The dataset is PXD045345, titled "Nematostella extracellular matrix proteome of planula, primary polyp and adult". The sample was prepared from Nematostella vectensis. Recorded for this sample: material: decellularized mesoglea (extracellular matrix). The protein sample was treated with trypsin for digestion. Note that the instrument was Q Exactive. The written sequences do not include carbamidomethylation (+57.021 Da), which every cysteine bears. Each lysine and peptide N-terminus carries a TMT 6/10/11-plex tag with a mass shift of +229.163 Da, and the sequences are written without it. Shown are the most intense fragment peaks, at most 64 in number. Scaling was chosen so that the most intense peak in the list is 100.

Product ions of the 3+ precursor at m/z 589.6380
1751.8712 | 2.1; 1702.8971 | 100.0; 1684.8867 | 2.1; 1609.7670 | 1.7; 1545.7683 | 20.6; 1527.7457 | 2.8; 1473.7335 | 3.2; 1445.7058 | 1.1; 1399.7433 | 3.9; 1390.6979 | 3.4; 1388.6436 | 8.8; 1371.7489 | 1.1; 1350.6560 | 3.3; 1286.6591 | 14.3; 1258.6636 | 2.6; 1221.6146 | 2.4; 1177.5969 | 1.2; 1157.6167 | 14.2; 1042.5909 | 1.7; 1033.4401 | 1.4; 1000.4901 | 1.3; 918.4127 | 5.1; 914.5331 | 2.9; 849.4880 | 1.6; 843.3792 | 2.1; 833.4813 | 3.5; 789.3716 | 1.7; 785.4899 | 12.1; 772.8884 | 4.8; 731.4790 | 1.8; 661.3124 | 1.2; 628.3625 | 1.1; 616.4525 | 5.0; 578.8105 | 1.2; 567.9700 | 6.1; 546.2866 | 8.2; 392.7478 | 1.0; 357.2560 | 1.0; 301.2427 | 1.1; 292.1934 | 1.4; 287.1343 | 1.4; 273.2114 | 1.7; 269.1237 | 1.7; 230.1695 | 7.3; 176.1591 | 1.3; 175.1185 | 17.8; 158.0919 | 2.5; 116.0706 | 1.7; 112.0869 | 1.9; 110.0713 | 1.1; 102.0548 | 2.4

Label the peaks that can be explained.
175.1185 y(1)
546.2866 y(4)
661.3124 y(5)
789.3716 y(6)
918.4127 y(7)
1033.4401 y(8)
1390.6979 y(9)
849.4880 b(3)
1221.6146 b(6)
1350.6560 b(7)
158.0919 y(1)-NH3
287.1343 y(2)-NH3
785.4899 b(3)-CH4SO
914.5331 b(4)-CH4SO
1042.5909 b(5)-CH4SO
1157.6167 b(6)-CH4SO
1286.6591 b(7)-CH4SO
1399.7433 b(8)-CH4SO
102.0548 E immonium
112.0869 R-NH3 immonium
230.1695 whole tag

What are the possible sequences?
M[Oxidation]KDEQDEIER
Certainty: 0.99

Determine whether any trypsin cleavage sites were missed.
1 in total, after K2.